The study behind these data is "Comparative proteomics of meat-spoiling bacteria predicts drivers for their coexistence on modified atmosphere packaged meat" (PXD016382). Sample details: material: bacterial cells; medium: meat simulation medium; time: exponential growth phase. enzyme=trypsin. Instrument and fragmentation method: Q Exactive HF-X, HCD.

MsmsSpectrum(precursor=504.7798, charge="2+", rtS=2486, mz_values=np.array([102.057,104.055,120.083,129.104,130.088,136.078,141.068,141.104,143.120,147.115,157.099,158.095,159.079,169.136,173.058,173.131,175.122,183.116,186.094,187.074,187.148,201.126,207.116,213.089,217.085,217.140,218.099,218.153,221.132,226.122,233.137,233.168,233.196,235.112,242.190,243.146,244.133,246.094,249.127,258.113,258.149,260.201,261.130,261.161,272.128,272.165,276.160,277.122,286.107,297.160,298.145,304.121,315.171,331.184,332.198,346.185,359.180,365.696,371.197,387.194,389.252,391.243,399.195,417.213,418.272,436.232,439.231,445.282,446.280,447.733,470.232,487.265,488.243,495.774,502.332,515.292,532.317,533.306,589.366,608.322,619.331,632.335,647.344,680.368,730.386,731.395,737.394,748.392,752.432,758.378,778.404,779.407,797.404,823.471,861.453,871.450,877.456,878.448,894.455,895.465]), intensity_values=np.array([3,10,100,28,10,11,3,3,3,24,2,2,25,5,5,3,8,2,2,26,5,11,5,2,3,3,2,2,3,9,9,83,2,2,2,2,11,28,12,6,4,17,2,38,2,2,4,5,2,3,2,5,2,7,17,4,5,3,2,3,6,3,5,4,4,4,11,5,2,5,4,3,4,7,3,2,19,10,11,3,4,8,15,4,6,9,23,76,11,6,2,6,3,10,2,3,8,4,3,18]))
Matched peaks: immonium F = 120.08 | a2 = 233.17 | b7 = 748.39 | b2 = 261.16 | y1-H2O = 129.10 | y1 = 147.12 | y5 = 532.32 | y8 = 895.47 | y3 = 332.20 | y6 = 647.34 | FT internal = 249.13 | SL internal = 201.13 | y8-H2O²⁺ = 439.23 | y2-NH3 = 244.13 | y1-NH3 = 130.09 | y8-H2O = 877.46 | parent-H2O²⁺ = 495.77 | b7-H2O = 730.39 | y4 = 445.28 | TDS internal = 304.12 | y5-NH3²⁺ = 258.15 | y8-NH3 = 878.45 | y7-H2O²⁺ = 365.70 | TD internal = 217.09 | SL-CO internal = 173.13 | FT-CO internal = 221.13 | DSLA internal = 387.19 | SL-H2O internal = 183.12 | y2-H2O = 243.15 | SLA internal = 272.17 | TDS-H2O internal = 286.11 | y3-NH3 = 315.17 | y5-NH3 = 515.29
Best candidate: LFTDSLANK
Est. probability: 0.99
Modified residues: none | Calculated mass: 1007.5288 Da | Protein's organism: Brochothrix thermosphacta | Measured neutral mass: 1007.545 Da | Stretches of unproven order: none